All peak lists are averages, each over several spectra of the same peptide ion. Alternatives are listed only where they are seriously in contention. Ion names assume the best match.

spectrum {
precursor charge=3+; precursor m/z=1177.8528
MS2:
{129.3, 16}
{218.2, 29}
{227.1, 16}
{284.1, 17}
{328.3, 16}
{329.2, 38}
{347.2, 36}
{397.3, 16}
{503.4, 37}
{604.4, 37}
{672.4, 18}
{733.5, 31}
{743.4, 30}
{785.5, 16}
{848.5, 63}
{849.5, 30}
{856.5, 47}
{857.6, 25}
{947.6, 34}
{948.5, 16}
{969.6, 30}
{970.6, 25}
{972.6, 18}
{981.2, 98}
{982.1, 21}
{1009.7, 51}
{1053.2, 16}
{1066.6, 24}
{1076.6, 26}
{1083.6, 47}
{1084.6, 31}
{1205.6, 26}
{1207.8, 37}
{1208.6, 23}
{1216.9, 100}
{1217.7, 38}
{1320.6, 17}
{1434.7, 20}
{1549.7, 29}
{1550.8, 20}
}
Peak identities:
218.2 → y2 +AK
347.2 → y3 +E
503.4 → y5 +GV
604.4 → y6 +T
733.5 → y7 +E
848.5 → y8 +D
947.6 → y9 +V
1076.6 → y10 +E
1205.6 → y11 +E
1320.6 → y12 +D
1434.7 → y13 +N
1549.7 → y14 +D
981.2 → y18++
1009.7 → y19++ +G
1053.2 → y20++ +S
1216.9 → y23++ +PET
284.1 → b3 +APD
397.3 → b4 +L
329.2 → y3-H2O
1083.6 → b10-NH3
849.5 → y8 M+1
948.5 → y9 M+1
1084.6 → b10-NH3 M+1
1550.8 → y14 M+1
Ranking:
1. APDLSQ[Deamidated]M[Oxidation]ILNPETSGPGQEDNDEEVDETGVEAK 0.50
2. APDLSQM[Oxidation]ILNPETSGPGQ[Deamidated]EDNDEEVDETGVEAK 0.30
3. APDLSQM[Oxidation]ILN[Deamidated]PETSGPGQEDNDEEVDETGVEAK 0.10
4. APDLSQM[Oxidation]ILNPETSGPGQEDN[Deamidated]DEEVDETGVEAK 0.05

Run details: Taxon: Zea mays. The technique used to fragment the peptides was HCD. MS2 resolution: low (0.5 m/z tolerance).